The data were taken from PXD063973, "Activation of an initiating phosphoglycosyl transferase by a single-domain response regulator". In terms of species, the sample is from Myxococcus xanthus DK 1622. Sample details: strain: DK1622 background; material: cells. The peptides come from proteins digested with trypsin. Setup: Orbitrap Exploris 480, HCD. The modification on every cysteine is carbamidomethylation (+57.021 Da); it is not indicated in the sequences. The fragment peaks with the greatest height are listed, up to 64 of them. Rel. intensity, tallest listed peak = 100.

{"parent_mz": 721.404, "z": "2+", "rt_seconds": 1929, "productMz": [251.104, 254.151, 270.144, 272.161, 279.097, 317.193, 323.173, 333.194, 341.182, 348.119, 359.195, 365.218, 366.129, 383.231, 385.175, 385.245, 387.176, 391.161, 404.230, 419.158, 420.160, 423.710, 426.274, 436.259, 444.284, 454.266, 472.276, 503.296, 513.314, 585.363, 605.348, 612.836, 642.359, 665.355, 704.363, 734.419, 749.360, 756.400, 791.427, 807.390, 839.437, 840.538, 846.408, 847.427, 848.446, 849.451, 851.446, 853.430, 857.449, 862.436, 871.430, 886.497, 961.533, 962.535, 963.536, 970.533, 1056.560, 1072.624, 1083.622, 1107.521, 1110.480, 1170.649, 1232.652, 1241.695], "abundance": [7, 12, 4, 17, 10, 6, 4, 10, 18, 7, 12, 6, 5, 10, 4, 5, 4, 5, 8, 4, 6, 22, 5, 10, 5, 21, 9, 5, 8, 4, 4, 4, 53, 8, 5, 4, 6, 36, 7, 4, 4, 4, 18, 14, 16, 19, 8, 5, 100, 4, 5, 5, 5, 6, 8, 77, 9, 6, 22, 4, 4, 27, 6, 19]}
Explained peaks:
* 317.193 = y3
* 642.359 = y6
* 756.400 = y7
* 857.449 = y8
* 970.533 = y9
* 1083.622 = y10
* 1170.649 = y11
* 1241.695 = y12
* 272.161 = b3
* 359.195 = b4
* 472.276 = b5
* 585.363 = b6
* 839.437 = y8-H2O
* 612.836 = y12-NH3^2+
* 254.151 = b3-H2O
* 341.182 = b4-H2O
* 454.266 = b5-H2O
* 444.284 = a5
* 385.245 = LASL internal
Call: SLASLLTNPVEAAR (99%)
Mods: none
Chemical formula: C62H108N18O21
Monoisotopic mass: 1440.7936 Da
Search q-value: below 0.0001
From protein: SNF2/helicase domain protein (MXAN_2258, Q1DA44)
Location: 159-172
Species: Myxococcus xanthus
Observed mass: 1440.793 Da